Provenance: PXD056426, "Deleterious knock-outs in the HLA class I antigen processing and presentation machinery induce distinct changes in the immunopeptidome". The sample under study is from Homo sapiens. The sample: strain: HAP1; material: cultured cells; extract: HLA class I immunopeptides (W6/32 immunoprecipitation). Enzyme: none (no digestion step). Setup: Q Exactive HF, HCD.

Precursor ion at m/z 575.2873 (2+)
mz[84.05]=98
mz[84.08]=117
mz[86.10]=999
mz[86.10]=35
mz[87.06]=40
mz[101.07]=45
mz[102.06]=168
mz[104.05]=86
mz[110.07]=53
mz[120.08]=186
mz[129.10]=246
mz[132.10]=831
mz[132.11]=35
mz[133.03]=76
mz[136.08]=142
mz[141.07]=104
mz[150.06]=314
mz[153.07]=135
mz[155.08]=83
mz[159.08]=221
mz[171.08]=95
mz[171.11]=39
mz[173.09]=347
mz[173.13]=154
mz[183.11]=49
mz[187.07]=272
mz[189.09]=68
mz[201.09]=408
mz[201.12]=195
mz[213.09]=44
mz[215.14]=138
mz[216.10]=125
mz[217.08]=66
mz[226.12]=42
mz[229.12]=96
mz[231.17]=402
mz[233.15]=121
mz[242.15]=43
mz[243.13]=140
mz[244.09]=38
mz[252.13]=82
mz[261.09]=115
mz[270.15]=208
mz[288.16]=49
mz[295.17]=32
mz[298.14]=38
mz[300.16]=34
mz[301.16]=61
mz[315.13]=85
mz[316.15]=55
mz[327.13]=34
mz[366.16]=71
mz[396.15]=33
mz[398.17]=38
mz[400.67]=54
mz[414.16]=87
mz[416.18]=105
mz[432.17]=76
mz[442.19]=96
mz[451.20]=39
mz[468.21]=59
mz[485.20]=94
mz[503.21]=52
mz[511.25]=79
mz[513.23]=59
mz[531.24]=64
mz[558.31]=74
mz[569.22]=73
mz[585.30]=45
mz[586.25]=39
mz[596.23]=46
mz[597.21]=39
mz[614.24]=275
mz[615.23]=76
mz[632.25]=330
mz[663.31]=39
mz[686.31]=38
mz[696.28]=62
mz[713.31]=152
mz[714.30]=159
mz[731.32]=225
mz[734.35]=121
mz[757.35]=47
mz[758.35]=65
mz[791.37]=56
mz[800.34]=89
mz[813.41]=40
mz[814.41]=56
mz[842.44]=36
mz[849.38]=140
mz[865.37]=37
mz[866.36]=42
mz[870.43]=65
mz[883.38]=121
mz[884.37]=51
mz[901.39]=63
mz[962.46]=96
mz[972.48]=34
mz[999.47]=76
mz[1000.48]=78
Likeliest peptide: AENTSEVSTVL
Certainty: 0.99
Mods: none
Formula: C47H80N12O21
Monoisotopic mass: 1148.5561 Da
Explained intensity: 54%
Cleavages seen: 8 of 10
Protein: Serine/threonine-protein kinase N1 (PKN1, Q16512)
Organism: Homo sapiens
Residues the ladder does not order: A1-E2, S8-T9
Fragment ions: 84.05 -> imm E-H2O | 86.10 -> imm L/I | 87.06 -> imm N | 102.06 -> imm E | 132.10 -> y1 | 171.08 -> int(TS-H2O) | 173.09 -> a2 | 173.13 -> int(TV-CO) | 183.11 -> int(TV-H2O) | 189.09 -> int(TS) | 201.09 -> b2 | 201.12 -> int(TV) | 216.10 -> int(NT) | 217.08 -> int(SE) | 229.12 -> int(EV) | 231.17 -> y2 | 244.09 -> int(EN) | 270.15 -> int(VST-H2O) | 288.16 -> int(VST) | 298.14 -> int(SEV-H2O) | 315.13 -> b3 | 316.15 -> int(SEV) | 398.17 -> b4-H2O | 416.18 -> b4 | 432.17 -> int(ENTS) | 485.20 -> b5-H2O | 503.21 -> b5 | 614.24 -> b6-H2O | 615.23 -> b6-NH3 | 632.25 -> b6 | 713.31 -> b7-H2O | 714.30 -> b7-NH3 | 731.32 -> b7 | 800.34 -> b8-H2O | 901.39 -> b9-H2O